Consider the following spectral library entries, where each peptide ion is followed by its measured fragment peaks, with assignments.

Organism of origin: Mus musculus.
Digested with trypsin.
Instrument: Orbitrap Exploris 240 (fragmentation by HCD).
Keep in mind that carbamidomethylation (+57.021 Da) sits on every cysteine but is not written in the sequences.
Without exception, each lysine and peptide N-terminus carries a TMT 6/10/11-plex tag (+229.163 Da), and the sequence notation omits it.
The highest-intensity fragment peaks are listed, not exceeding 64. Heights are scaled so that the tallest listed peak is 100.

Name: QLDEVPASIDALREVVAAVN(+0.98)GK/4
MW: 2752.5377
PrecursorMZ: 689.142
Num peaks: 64
110.071 4
120.081 19
136.076 37
141.102 6 internal PA-CO
143.118 8
169.097 6 internal PA
230.170 20 tag ion
237.167 10
238.118 4 internal PAS-H2O
256.129 4 internal PAS
268.165 4 internal VPA
274.665 4 y3 2+
277.162 11
324.200 5 y4 2+
358.228 6 b1
376.275 21 y1
433.297 44 y2
448.820 10
471.312 4 b2
473.328 41
477.256 7
512.792 4
526.790 6
527.862 4
530.314 4 y3-H2O
531.295 4 y3-NH3
541.859 29
548.324 100 y3
586.339 17 b3
587.375 7
590.386 4
646.928 12
647.391 19 y4
675.439 34
685.369 4
686.495 6
687.386 5 a4
702.397 13
715.381 50 b4
718.429 5 y5
740.958 16
786.453 12 y13 2+
789.466 4 y6
801.463 4
814.448 43 b5
814.994 5
877.514 7
883.977 16 b14 2+
886.516 10 y15 2+
896.633 5
919.514 5
933.512 23 b15 2+
969.049 4
970.553 8 y17 2+
982.544 4 b7
983.046 20 b16 2+
1018.564 33 b17 2+
1040.086 7
1051.560 4 b8-H2O
1052.573 5
1054.083 22 b18 2+
1082.712 9
1222.680 4
1293.715 5
Estimated confidence: firm